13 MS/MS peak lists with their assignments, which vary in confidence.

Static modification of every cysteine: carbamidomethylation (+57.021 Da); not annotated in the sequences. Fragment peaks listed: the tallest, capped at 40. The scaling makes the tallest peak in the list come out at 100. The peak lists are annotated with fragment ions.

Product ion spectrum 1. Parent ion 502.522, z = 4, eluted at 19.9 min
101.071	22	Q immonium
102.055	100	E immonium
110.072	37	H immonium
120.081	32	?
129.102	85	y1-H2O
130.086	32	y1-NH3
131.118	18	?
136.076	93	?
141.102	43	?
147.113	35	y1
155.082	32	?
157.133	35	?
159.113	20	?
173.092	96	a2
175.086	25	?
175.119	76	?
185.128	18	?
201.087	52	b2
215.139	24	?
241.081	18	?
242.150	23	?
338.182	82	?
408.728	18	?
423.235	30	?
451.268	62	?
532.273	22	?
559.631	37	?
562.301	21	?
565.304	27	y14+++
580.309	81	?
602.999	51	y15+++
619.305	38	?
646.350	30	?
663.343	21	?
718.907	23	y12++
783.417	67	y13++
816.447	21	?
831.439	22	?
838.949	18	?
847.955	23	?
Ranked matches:
- AELQEGARQKLHELQEK: 0.90
Molecular formula: C85H143N27O29
Intensity explained: 39%
Measured neutral mass: 2006.059 Da

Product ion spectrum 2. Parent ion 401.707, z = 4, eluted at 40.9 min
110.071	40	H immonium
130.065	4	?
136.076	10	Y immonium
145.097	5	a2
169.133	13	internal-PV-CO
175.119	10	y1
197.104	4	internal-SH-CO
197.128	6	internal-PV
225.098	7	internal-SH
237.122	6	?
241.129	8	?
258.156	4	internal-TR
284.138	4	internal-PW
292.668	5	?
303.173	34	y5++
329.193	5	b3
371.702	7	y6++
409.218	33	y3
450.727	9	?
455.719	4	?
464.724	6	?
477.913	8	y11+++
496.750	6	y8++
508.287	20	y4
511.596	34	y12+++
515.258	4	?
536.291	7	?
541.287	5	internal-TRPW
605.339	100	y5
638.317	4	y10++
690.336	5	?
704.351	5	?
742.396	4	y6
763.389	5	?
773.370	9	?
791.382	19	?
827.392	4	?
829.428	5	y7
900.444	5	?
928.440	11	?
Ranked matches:
- ATRPWYSHPVYAR: 0.99
Molecular formula: C75H106N22O18
Intensity explained: 76%
Measured neutral mass: 1602.799 Da

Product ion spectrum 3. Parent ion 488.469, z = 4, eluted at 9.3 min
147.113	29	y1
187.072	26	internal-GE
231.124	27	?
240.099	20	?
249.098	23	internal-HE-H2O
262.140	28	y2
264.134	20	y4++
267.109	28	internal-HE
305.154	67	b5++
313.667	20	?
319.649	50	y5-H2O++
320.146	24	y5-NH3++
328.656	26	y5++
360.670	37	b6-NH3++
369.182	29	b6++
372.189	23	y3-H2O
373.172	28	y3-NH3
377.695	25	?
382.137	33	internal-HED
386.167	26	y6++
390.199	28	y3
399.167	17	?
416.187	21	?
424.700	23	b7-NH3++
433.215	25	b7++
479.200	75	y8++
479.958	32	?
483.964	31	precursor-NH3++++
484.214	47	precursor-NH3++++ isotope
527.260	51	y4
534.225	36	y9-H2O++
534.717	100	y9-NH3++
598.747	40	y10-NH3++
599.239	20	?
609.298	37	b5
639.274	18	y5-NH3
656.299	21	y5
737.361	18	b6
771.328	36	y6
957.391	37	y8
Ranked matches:
- VKHEDQQQGEDEHQDK picked at isotope +1: 0.70
- VKHEDQQQ(deam)GEDEHQDK: 0.15
Measured neutral mass: 1949.847 Da (M+1 peak)

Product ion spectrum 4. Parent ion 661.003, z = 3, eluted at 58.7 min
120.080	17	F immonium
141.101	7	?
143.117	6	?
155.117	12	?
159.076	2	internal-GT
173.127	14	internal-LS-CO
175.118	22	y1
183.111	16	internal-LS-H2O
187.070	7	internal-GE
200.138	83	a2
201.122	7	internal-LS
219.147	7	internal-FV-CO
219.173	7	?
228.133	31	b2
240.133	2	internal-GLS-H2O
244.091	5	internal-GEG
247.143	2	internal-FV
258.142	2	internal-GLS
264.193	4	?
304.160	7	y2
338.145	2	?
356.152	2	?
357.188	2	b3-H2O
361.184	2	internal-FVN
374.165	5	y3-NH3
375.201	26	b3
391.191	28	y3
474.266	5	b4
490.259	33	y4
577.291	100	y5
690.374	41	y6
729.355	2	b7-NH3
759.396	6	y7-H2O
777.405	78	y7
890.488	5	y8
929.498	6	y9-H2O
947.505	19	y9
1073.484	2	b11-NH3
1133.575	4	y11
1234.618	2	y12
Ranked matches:
- NIFVNGTTGEGLSLSVSER picked at isotope +1: 0.90
Molecular formula: C84H138N24O31
Intensity explained: 94%
Measured neutral mass: 1979.987 Da (M+1 peak)

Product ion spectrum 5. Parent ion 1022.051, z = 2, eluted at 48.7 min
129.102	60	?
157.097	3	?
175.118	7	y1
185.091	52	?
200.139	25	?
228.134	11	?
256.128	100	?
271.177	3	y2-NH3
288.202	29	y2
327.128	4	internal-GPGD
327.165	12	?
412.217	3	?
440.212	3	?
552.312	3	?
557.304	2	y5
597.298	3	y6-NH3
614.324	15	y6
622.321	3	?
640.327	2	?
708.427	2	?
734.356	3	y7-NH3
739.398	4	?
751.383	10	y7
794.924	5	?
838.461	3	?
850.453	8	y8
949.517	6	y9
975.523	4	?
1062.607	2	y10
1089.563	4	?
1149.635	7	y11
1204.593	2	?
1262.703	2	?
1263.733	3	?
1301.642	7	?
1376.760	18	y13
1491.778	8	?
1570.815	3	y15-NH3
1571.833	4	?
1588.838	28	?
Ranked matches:
- (carb)-AAAAKPNNLSLVVHGPGDLR: 0.90
Molecular formula: C88H147N29O27
Intensity explained: 25%
Measured neutral mass: 2042.087 Da

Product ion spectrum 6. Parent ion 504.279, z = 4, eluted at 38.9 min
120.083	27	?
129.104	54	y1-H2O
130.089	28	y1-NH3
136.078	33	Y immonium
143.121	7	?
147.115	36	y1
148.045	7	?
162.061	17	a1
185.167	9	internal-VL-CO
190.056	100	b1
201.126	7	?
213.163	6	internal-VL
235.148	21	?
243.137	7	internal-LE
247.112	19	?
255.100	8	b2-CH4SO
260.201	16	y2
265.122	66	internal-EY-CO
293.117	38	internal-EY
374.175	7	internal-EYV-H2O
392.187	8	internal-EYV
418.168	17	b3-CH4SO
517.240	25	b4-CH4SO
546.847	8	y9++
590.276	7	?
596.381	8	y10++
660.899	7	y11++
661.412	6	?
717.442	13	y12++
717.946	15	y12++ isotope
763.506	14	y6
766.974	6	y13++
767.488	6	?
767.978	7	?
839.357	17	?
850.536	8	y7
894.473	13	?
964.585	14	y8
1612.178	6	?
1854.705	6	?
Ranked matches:
- (ac)-M(ox)EYVLEVKNSPRHLLK: 0.99
Molecular formula: C90H148N24O26S
Intensity explained: 78%
Measured neutral mass: 2013.087 Da

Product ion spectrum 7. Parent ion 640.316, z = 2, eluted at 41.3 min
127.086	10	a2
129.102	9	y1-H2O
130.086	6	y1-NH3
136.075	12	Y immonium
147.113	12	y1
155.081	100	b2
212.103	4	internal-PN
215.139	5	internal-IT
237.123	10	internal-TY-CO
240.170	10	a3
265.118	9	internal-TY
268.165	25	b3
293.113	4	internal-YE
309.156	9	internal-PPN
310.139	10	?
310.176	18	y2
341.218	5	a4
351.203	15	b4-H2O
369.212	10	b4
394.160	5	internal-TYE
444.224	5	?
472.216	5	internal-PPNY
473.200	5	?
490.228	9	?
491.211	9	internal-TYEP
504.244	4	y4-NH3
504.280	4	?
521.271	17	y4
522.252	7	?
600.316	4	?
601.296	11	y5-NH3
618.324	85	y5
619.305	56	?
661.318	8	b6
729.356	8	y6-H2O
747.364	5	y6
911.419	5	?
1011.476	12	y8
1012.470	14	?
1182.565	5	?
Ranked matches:
- PGITYEPPNYK picked at isotope +1: 0.50
- PGITYEPPN(deam)YK: 0.40
Measured neutral mass: 1278.617 Da (M+1 peak)

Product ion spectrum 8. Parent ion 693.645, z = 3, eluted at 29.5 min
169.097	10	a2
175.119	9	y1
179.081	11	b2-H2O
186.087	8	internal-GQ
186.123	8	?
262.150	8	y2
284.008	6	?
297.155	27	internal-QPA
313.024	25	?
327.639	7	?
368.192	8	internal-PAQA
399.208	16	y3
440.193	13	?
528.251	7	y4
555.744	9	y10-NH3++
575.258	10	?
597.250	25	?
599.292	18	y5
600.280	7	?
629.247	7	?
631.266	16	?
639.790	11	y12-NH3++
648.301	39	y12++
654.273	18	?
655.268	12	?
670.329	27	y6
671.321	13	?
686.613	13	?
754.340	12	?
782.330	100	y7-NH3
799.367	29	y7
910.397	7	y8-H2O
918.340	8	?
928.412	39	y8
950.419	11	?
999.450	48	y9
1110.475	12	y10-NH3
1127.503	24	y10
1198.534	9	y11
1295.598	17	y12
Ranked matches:
- (ac)-PGEDSAGQPAQAEEAAEHSR: 0.90
Molecular formula: C83H127N27O36
Intensity explained: 70%
Measured neutral mass: 2077.913 Da

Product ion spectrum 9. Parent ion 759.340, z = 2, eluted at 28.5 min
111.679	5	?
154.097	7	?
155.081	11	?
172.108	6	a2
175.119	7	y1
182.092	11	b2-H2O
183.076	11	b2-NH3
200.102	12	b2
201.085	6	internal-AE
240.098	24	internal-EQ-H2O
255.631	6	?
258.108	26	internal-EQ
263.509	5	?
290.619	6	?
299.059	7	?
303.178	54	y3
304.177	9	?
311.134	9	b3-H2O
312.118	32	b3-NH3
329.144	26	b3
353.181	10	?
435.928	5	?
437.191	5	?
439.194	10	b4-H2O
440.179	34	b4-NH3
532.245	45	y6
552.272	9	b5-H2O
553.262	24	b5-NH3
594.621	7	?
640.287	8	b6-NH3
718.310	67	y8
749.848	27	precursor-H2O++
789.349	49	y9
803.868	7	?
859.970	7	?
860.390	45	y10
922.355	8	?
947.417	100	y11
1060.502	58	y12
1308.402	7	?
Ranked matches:
- QAEQLSAAGEGGDAGR picked at isotope +1: 0.85
Molecular formula: C59H97N21O26
Intensity explained: 86%
Measured neutral mass: 1516.665 Da (M+1 peak)

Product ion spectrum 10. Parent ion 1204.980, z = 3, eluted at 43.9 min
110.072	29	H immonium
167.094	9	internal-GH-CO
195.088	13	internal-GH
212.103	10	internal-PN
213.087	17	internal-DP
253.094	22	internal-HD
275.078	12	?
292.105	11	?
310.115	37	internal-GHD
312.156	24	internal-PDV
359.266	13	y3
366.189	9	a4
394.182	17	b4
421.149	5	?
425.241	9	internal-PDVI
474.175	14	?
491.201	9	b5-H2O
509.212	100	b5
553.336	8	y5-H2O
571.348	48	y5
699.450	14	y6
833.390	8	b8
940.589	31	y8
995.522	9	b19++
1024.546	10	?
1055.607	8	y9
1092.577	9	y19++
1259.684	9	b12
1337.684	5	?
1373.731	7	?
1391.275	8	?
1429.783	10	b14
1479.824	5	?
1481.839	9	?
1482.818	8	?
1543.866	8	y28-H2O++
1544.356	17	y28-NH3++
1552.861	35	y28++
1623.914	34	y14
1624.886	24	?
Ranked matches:
- AQGHDPNLSLLLGIHSAQHPETQLDLQKPDVIK: 0.90
Molecular formula: C159H258N46O50
Intensity explained: 83%
Measured neutral mass: 3611.918 Da

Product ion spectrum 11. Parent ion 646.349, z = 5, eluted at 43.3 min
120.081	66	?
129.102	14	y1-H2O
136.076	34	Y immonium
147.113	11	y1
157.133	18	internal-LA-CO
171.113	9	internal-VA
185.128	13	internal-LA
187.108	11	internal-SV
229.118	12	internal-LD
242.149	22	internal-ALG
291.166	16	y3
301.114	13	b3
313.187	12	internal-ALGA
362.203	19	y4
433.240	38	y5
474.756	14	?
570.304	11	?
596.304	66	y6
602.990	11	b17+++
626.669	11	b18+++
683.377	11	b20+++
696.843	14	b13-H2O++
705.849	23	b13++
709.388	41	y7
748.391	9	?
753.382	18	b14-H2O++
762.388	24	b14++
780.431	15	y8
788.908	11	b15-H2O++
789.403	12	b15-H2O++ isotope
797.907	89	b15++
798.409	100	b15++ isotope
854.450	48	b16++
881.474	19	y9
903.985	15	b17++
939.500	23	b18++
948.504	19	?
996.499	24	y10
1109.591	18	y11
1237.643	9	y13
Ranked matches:
- NGESVKLHLETDSLALVALGALDTALYAAGSK: 0.99
Molecular formula: C142H235N37O48
Intensity explained: 88%
Measured neutral mass: 3226.709 Da

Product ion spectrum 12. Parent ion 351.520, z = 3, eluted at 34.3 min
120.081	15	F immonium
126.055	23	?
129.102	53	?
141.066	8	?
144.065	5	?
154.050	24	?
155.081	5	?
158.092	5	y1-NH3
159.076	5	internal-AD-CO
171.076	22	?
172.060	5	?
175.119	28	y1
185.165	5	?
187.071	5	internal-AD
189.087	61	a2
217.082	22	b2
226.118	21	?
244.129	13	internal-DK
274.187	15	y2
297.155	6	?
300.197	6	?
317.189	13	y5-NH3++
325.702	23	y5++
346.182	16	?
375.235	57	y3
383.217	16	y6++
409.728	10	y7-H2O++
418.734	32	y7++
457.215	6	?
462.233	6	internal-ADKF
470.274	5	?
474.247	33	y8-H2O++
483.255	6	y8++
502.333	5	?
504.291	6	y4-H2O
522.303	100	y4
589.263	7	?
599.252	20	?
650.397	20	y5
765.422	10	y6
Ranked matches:
- SEADKFTVR: 0.90
Molecular formula: C45H73N13O16
Intensity explained: 68%
Measured neutral mass: 1051.538 Da

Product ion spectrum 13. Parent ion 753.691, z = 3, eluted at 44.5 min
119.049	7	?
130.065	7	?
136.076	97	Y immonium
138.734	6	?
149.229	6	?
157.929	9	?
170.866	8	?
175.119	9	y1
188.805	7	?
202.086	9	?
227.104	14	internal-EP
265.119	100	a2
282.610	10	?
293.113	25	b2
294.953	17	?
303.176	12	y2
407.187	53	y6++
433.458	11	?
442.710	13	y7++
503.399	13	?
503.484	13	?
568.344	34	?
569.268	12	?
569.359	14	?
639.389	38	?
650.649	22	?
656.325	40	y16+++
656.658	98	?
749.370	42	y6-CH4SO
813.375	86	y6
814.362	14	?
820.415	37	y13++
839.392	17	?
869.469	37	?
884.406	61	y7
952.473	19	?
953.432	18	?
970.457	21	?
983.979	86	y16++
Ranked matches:
- YEPETNQWTLIAPM(ox)HEQR: 0.90
Molecular formula: C99H147N27O32S
Intensity explained: 59%
Measured neutral mass: 2258.051 Da

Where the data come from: organism=Homo sapiens. Digest: trypsin. Precursors were fragmented using HCD.